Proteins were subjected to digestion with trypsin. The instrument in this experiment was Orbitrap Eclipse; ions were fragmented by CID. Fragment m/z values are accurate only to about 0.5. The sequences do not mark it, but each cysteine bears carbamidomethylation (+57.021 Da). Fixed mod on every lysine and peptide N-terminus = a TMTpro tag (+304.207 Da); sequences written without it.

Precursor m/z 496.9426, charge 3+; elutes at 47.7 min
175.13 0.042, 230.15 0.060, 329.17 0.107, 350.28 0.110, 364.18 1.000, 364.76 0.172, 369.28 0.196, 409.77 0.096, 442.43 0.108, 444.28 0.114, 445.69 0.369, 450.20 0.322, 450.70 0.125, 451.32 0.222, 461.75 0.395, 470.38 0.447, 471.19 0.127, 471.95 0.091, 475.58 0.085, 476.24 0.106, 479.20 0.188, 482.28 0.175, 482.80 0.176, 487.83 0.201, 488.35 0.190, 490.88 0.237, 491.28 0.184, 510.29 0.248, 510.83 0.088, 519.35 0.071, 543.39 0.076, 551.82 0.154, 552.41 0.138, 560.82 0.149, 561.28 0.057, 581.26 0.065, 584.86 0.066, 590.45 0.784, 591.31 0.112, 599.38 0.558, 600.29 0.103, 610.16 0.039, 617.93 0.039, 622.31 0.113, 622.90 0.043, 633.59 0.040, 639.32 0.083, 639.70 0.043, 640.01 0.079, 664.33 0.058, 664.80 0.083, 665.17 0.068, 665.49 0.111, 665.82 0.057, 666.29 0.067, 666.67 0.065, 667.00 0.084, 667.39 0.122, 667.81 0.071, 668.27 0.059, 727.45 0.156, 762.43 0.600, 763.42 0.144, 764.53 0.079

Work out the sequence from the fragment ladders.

With a charge of 3+, the precursor at m/z 496.9426 amounts to 1487.806 Da as a neutral molecule.

y series, reading in from the C-terminus, initial value water plus a proton (19.018):
y1 175.13: +156.11 = R
y3 369.28: +194.15 = perhaps G + H, or P + P (order unknown)
y4 470.38: +101.10 = T
y5 599.38: +129.00 = E
y6 762.43: +163.05 = Y
MH+ - last y ion: 726.38 = a gap (residues unknown)

Reading the b ions from the N-terminus, with a proton (1.007) as the start:
b2 519.35: +518.34 = perhaps D + V, or L/I + T, after taking off the terminal +304.21 (order unknown)
b3 590.45: +71.10 = A
b4 727.45: +137.00 = H

These steps get as far as [518.34]AHYET[194.15]R, leaving the gaps open.

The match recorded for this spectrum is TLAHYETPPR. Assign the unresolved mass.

- (tmtpro)-TL: calculated 518.339, observed 518.34
- PP: calculated 194.106, observed 194.15
Peptide mass: 1487.806 Da (calculated).

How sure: secure
Labelled peaks: 175.13 (y1), 364.18 (b4++), 369.28 (y3), 445.69 (b5++), 450.20 (y7++), 470.38 (y4), 471.19 (y4 M+1), 510.29 (b6++), 519.35 (b2), 551.82 (b7-H2O++), 560.82 (b7++), 590.45 (b3), 591.31 (b3 M+1), 599.38 (y5), 600.29 (y5 M+1), 727.45 (b4), 762.43 (y6), 763.42 (y6 M+1)